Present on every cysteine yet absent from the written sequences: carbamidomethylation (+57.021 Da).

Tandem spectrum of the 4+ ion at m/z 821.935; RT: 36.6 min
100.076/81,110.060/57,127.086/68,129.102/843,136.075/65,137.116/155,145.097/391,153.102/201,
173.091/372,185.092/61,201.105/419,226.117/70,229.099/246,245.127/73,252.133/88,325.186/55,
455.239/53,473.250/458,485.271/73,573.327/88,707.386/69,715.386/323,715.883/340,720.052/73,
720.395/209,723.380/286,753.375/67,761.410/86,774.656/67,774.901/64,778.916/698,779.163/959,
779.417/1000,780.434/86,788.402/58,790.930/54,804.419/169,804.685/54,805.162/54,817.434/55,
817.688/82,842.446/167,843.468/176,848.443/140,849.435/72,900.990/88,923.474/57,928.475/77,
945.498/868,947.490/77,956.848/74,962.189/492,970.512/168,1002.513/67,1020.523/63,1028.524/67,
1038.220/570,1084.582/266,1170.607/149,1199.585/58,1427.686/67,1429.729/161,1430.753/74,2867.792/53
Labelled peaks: 145.097 a2; 173.091 b2; 252.133 b3-H2O; 473.250 y9 2+; 485.271 int. PTSAK; 573.327 y5; 715.386 y14 2+; 715.883 y14 2+ isotope; 720.052 y20 3+; 761.410 y7; 778.916 y29 4+; 779.163 y29 4+ isotope; 779.417 y15 2+; 817.434 p-H2O 4+; 817.688 p-NH3 4+; 843.468 y16 2+; 848.443 y8; 900.990 y17 2+; 928.475 b17 2+; 945.498 y9; 962.189 y27 3+; 1038.220 y29 3+; 1170.607 b22 2+; 1429.729 y14
Peptide matches:
* ATPMPSRPSTTPFIDKKPTSAKPSSTTPRLS | strong, 90%
Modified residues: none | Molecular formula: C143H238N40O46S | Theoretical neutral mass: 3283.7235 Da | From protein: Microtubule-associated protein 4 (MAP4, P27816) | Protein positions: 891-921

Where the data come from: This one is from Homo sapiens. The sample: material: cell lysate; method: SILAC, Q Exactive; silac pair: MCF-10A vs MCF-7. Tandem mass spectra were obtained by HCD.